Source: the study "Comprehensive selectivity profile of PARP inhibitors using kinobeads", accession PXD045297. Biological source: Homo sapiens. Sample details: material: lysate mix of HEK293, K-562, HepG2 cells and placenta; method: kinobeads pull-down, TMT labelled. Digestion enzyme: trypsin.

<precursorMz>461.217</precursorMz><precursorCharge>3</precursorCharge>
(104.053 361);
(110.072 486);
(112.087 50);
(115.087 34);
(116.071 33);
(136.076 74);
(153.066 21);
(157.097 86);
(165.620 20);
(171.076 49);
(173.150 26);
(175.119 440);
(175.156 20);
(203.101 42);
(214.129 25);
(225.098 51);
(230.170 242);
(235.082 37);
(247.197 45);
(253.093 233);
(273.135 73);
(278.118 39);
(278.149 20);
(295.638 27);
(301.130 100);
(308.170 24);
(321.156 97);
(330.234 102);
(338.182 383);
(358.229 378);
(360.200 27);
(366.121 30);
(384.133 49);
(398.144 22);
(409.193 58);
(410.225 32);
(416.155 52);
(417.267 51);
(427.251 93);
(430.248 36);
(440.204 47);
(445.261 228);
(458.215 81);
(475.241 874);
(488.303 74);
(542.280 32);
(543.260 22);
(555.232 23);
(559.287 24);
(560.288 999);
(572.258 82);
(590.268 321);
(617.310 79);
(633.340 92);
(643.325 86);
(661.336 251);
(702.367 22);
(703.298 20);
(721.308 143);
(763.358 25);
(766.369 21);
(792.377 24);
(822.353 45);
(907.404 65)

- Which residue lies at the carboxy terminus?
  That is arginine (R).

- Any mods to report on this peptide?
  Yes, it is modified: a TMT 6/10/11-plex tag on the N-terminus.

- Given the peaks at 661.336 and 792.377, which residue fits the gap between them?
  With a residue mass of 131.040, methionine (M) matches the gap of 131.041.

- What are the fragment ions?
  y(1) +R (175.119), y(2) +Y (338.182), y(3) +H (475.241), y(4) +D (590.268), y(4)^2 (295.638), y(5) +M (721.308), y(6) +T (822.353), b(1) +(+229.16)-Q (358.229), b(2) +S (445.261), b(3) +D (560.288), b(4) +T (661.336), b(5) +M (792.377), b(6) +D (907.404), y(2)-17 (321.156), y(3)-17 (458.215), y(4)-18 (572.258), y(5)-18 (703.298), b(2)-18 (427.251), b(3)-18 (542.280), b(3)-17 (543.260), b(4)-18 (643.325), a(1) (330.234), a(2) (417.267), a(4) (633.340), internal DH-28 (225.098), internal DH (253.093), internal HY-28 (273.135), internal HY (301.130), internal MDH (384.133), internal DHY (416.155), imm(M) (104.053), imm(H) (110.072), imm(R-17) (112.087), imm(Y) (136.076), cleaved tag (230.170)

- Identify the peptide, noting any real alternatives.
  (+229.16)-QSDTMDHYR 99%

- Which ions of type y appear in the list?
  y1, y2, y3, y4, y5 and y6.